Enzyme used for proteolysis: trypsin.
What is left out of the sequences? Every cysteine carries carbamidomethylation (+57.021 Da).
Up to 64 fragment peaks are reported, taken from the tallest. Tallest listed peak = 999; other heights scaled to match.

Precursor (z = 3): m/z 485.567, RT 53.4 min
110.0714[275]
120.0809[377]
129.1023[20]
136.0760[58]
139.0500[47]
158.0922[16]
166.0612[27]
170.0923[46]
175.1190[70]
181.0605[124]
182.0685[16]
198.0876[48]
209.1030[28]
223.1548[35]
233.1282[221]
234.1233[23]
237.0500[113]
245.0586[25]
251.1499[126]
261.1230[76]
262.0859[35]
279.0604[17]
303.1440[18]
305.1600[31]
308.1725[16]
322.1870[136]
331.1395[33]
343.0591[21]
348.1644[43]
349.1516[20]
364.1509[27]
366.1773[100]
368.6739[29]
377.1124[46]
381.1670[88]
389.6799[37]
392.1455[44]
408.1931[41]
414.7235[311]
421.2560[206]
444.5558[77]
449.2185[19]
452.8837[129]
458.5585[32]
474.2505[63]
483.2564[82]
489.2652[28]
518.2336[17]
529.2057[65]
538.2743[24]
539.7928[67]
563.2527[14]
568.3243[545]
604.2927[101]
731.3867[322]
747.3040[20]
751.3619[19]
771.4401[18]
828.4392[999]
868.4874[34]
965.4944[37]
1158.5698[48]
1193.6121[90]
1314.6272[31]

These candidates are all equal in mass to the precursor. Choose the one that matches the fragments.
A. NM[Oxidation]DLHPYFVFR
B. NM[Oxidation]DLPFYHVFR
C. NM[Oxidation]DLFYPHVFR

A (NM[Oxidation]DLHPYFVFR). Matched fragment ions of the b and y series: 13 for A, 9 for B and 9 for C.

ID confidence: 0.99
Peak assignments:
y1 +R: 175.12
y2 +F: 322.19
y3 +V: 421.26
y4 +F: 568.32
y5 +Y: 731.39
y6 +P: 828.44
y6++: 414.72
y7 +H: 965.49
y7++: 483.26
y8++ +L: 539.79
y9 +D: 1193.61
b2 +NM[Oxidation]: 262.09
b3 +D: 377.11
y1-NH3: 158.09
y2-NH3: 305.16
b2-CH4SO: 198.09
b2-NH3: 245.06
b5-CH4SO: 563.25
internal-LH-CO: 223.15
internal-PY-CO: 233.13
internal-LH: 251.15
internal-PY: 261.12
internal-DLH: 366.18
internal-PYF: 408.19
immonium H: 110.07
immonium F: 120.08
immonium Y: 136.08